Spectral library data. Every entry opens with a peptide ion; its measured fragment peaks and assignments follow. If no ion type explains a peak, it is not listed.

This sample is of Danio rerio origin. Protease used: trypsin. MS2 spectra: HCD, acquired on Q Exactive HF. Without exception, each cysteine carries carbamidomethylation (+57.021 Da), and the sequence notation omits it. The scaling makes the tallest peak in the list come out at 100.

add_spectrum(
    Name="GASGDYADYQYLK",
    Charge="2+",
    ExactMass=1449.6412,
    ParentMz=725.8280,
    peakList=[(1063.510, 44.1, "y8+"), (900.452, 52.2, "y7+"), (829.413, 37.5, "y6+"), (714.382, 34.1, "y5+"), (260.197, 26.6, "y2+"), (260.087, 48.7, "int SGD"), (216.099, 19.5, "b3+"), (147.113, 56.3, "y1+"), (136.076, 100.0, "imm. Y"), (130.087, 26.1, "y1-NH3+"), (129.102, 43.3, "y1-H2O+"), (129.066, 21.4, "b2+")]
)
Probability: 99%

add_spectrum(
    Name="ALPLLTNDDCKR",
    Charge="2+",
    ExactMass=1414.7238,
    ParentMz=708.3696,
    peakList=[(1231.612, 16.7, "y10+"), (1214.583, 1.8, "y10-NH3+"), (1134.559, 8.0, "y9+"), (1116.548, 1.6, "y9-H2O+"), (1021.475, 30.7, "y8+"), (1004.467, 1.7, "y8-H2O+ isotope"), (1003.458, 1.6, "y8-H2O+"), (908.391, 40.2, "y7+"), (890.386, 1.6, "y7-H2O+"), (807.345, 15.4, "y6+"), (693.299, 4.6, "y5+"), (672.849, 3.8, "y11++"), (616.310, 100.0, "y10++"), (607.801, 7.8, "y10-NH3++"), (607.306, 7.6, "y10-H2O++"), (578.271, 4.7, "y4+"), (567.783, 7.6, "y9++"), (511.242, 11.0, "y8++"), (508.354, 1.9, "b5+"), (463.245, 4.5, "y3+"), (454.703, 1.4, "y7++"), (425.276, 2.2, "int PLLT"), (395.267, 6.9, "b4+"), (367.274, 1.7, "a4+"), (324.229, 9.7, "int LPL"), (282.181, 8.0, "b3+"), (211.144, 28.8, "int LP"), (185.129, 7.6, "b2+"), (183.150, 22.6, "int LP-CO"), (175.120, 7.6, "y1+"), (158.093, 1.3, "y1-NH3+"), (157.134, 14.5, "a2+")]
)
Probability: 99%

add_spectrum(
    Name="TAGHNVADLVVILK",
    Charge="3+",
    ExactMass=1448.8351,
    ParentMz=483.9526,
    peakList=[(879.430, 35.9, "b9+"), (799.526, 63.5, "y7+"), (766.349, 96.4, "b8+"), (684.505, 39.5, "y6+"), (580.286, 58.9, "b6+"), (571.418, 78.4, "y5+"), (481.215, 44.8, "b5+"), (472.352, 90.2, "y4+"), (373.282, 43.5, "y3+"), (367.173, 20.4, "b4+"), (339.177, 17.5, "a4+"), (328.187, 35.9, "int DLV"), (312.228, 42.2, "int LVV"), (309.131, 19.2, "int GHN"), (290.647, 15.7, "b6++"), (260.197, 90.8, "y2+"), (242.186, 18.9, "y2-H2O+"), (241.111, 17.0, "b5++"), (213.160, 50.6, "int LV"), (199.144, 21.9, "int VV"), (195.089, 25.6, "int GH"), (185.165, 48.4, "int LV-CO"), (173.093, 26.0, "b2+"), (171.112, 21.1, "int VA"), (147.113, 100.0, "y1+"), (145.097, 73.6, "a2+"), (143.118, 45.2, "int VA-CO"), (130.087, 46.9, "y1-NH3+"), (129.103, 93.2, "y1-H2O+"), (110.072, 65.1, "imm. H")]
)
Probability: 99%